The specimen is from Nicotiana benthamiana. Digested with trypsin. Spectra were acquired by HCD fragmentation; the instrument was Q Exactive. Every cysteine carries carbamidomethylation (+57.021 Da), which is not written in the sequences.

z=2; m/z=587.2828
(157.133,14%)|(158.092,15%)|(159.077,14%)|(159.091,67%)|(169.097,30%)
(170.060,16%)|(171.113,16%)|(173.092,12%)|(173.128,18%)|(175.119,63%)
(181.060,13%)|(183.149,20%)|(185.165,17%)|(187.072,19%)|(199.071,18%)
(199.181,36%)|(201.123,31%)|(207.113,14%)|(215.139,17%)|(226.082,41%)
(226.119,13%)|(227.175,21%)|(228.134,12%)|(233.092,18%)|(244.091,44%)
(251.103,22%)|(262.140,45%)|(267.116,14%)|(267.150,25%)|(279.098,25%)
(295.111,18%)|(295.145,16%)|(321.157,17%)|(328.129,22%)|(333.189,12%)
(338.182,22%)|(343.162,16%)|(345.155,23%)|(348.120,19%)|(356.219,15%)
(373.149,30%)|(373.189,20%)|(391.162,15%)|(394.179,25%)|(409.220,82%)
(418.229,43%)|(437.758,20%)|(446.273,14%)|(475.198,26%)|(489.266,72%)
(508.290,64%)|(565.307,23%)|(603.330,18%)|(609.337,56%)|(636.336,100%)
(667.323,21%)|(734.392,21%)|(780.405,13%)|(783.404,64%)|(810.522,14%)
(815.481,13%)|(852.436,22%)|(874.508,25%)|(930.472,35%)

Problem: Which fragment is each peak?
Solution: 262.140: y2 +DK; 418.229: y4 +GV; 489.266: y5 +A; 636.336: y6 +F; 783.404: y7 +F; 930.472: y8 +F; 244.091: b2 +EN; 391.162: b3 +F; 226.082: b2-H2O; 373.149: b3-H2O; 228.134: int AGV; 343.162: int AGVD

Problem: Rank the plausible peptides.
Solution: ENFFFAGVDK, 0.99

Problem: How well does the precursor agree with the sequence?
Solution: Calculation gives m/z 587.2824, hence an error of +0.7 ppm.

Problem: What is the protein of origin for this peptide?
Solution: 3-hydroxyacyl-[acyl-carrier-protein] dehydratase (LOC104211388, A0A1U7VA73, Nicotiana sylvestris), residues 162 to 171; the same sequence is also encoded elsewhere (other genes: 1).